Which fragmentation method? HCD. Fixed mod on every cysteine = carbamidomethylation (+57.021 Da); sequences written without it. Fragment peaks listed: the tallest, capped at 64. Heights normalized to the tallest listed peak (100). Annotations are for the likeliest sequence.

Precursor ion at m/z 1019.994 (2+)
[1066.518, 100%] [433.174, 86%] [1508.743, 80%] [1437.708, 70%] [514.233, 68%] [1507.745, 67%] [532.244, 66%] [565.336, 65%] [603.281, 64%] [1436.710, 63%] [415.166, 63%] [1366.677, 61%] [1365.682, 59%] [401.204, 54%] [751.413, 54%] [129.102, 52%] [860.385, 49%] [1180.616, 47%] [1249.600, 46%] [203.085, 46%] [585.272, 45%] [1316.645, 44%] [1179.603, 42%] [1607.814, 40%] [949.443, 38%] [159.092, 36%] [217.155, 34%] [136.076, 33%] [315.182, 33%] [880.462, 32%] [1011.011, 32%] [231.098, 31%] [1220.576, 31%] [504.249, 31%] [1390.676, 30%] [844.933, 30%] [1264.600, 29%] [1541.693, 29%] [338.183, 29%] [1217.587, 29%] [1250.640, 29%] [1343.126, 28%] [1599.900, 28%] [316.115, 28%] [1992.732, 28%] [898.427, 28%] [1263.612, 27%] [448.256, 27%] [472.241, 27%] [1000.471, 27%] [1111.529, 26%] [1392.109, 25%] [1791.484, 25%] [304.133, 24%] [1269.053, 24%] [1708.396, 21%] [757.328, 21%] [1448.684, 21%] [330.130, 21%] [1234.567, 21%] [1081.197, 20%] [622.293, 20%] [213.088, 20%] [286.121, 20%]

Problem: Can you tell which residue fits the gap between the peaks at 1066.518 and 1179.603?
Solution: The difference is 113.085, which corresponds to leucine or isoleucine (L/I), residue mass 113.084.

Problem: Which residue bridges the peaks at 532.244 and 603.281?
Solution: The difference is 71.037, which corresponds to alanine (A), residue mass 71.037.

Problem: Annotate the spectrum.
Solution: y2 +VV 217.155, y5 +KGY 565.336, y6 +W 751.413, y7 +E 880.462, y9 +GE 1066.518, y10 +L 1179.603, y11 +A 1250.640, y12 +D 1365.682, y13 +A 1436.710, y14 +A 1507.745, b2 +MA 203.085, b3 +T 304.133, b4 +E 433.174, b5 +V 532.244, b6 +A 603.281, b9 +ADA 860.385, b3-H2O 286.121, b4-H2O 415.166, b5-H2O 514.233, b6-H2O 585.272, a5 504.249, internal-TE-H2O 213.088, internal-TE 231.098, internal-WK 315.182, internal-GEE 316.115, internal-ATEV 401.204, internal-KGYV 448.256, imm. Y 136.076, imm. W 159.092, y10 isotope 1180.616, y12 isotope 1366.677, y13 isotope 1437.708, y14 isotope 1508.743

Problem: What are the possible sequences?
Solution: MATEVAADALGEEWKGYVV
P(correct): 99%

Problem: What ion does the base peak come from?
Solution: Assignment for m/z 1066.518: y9, i.e. the last 9 residues (GEEWKGYVV), charge 1+.

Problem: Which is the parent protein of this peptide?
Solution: Small ribosomal subunit protein eS6 (RPS6, P62753), residues 32 to 50.

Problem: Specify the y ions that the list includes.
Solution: y2, y5, y6, y7, y9, y10, y11, y12, y13 and y14.